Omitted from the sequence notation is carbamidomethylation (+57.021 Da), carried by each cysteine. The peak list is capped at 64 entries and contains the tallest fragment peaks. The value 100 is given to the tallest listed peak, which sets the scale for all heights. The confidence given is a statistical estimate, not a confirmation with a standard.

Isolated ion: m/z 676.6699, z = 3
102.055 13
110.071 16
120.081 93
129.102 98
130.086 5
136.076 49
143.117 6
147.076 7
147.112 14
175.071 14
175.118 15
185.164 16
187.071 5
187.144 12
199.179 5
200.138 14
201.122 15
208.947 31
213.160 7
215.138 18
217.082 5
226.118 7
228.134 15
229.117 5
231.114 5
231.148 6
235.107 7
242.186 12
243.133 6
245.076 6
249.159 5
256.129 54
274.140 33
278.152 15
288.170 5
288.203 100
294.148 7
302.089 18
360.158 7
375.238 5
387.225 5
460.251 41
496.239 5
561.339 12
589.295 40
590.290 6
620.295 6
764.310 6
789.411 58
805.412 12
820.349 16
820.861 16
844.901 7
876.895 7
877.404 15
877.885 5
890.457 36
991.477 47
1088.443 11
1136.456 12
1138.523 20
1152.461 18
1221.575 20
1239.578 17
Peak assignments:
- 175.118: y1 +R
- 288.203: y2 +L
- 460.251: y4 +GD
- 589.295: y5 +E
- 789.411: y7 +LS
- 890.457: y8 +T
- 375.238: b3 +KVF
- 561.339: b5 +SV
- 805.412: b7 +DE
- 991.477: b9 +AD
- 496.239: b9^2+
- 1239.578: b11 +FT
- 620.295: b11^2+
- 1221.575: b11-H2O
- 187.071: int(AD)
- 187.144: int(TL-CO)
- 201.122: int(LS)
- 215.138: int(TL)
- 217.082: int(SE)
- 229.117: int(DL)
- 235.107: int(FS)
- 245.076: int(DE)
- 102.055: immonium E
- 120.081: immonium F
Best hit: KVFSVDEADFTLSEGDLR, 99%
PTMs: none | Chemical formula: C89H138N22O32 | Theoretical neutral mass: 2026.9848 Da | Precursor mass error: +1.5 ppm | Observed mass: 2026.988 Da | Residues whose order the peaks leave open: K1-F3, S4-V5, D6-E7, A8-D9, L12-S13, G15-D16

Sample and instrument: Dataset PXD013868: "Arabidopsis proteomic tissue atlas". The biological source of the sample is Arabidopsis thaliana. Recorded for this sample: strain: Columbia-0; genotype: wild type. The proteins were cleaved with trypsin. Mass spectrometer: Q Exactive HF. Fragmentation method: HCD.